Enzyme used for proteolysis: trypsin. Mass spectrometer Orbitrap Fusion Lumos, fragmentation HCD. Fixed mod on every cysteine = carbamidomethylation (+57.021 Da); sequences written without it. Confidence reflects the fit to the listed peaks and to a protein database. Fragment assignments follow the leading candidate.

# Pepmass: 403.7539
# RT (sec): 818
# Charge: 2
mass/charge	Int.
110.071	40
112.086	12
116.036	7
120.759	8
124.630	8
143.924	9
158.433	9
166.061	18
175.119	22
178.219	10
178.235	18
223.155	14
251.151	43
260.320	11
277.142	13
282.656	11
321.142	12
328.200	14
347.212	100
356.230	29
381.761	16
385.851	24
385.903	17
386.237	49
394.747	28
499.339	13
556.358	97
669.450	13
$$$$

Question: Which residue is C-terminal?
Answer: Arginine [R].

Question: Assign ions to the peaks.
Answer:
175.119 → y1
499.339 → y4
556.358 → y5
347.212 → y6(2+)
251.151 → b2
223.155 → a2
394.747 → parent-H2O(2+)
110.071 → immonium H
112.086 → immonium R-NH3

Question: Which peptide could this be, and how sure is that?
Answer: LHGKPVR, very likely